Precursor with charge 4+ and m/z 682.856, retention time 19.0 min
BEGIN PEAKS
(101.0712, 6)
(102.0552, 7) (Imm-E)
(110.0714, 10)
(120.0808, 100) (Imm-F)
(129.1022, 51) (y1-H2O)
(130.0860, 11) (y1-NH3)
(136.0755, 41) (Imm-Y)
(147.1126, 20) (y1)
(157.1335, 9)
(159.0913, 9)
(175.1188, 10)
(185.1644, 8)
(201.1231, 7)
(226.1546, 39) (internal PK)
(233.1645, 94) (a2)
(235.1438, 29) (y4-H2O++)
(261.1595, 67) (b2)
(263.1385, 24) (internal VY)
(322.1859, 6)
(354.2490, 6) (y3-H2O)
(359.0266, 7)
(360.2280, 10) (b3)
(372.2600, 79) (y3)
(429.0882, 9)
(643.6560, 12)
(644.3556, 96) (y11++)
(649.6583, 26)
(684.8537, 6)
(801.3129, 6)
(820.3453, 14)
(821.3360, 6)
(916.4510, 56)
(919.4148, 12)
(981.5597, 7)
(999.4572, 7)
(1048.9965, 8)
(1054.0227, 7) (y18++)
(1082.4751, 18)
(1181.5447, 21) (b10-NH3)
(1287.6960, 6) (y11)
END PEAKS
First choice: FLVYVANFDEKDPRTFEGIDPKK
P(correct): 90%
Modifications: none | Elemental formula: C127H190N30O37 | Calculated monoisotopic mass: 2727.3908 Da | Intensity explained: 73% | Cleavages seen: 6 of 22 | Organism: Homo sapiens | Measured neutral mass: 2727.395 Da | Order not shown by the fragments: F1-L2, Y4-V5, A6-D12, P13-D20, P21-K22

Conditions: The sample was obtained from Homo sapiens. Proteins were proteolysed with trypsin. Fragmentation technique: HCD.